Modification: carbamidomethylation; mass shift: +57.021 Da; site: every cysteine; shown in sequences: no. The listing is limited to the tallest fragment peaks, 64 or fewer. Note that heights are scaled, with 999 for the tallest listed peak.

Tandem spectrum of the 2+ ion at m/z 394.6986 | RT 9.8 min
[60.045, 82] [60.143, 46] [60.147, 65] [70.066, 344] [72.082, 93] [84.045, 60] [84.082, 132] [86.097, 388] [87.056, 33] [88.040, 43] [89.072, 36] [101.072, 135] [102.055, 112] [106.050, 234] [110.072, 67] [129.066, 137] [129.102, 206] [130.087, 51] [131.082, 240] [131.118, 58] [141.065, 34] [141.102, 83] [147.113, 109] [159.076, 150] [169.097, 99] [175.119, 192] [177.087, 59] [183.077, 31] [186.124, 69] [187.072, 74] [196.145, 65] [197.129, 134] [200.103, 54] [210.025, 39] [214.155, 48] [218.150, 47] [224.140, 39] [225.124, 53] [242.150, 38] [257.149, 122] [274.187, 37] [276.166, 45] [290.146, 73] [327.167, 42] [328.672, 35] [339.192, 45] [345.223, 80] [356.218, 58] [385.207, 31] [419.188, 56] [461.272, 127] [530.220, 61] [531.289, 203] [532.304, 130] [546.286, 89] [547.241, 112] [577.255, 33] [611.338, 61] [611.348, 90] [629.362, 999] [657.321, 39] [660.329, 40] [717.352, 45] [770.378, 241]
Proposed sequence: AGEGEAVR
Probability: 0.90
Chemical formula: C31H53N11O13 | Precursor mass error: +0.3 ppm | Explained intensity: 17% | Bond coverage: 6 of 7 | Neutral mass: 787.383 Da | Order not fixed by the main ion series: G4-E5
Peaks accounted for:
| m/z | ion |
|---|---|
| 175.12 | y(1) |
| 274.19 | y(2) |
| 345.22 | y(3) |
| 531.29 | y(5) |
| 660.33 | y(6) |
| 717.35 | y(7) |
| 129.07 | b(2) |
| 101.07 | a(2) |
| 72.08 | imm. V |
| 84.05 | imm. E-H2O |
| 102.06 | imm. E |

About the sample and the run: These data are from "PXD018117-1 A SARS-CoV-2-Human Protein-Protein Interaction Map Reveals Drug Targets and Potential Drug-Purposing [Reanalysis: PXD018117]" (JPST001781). Proteins were subjected to digestion with trypsin. The instrument used was Q Exactive Plus.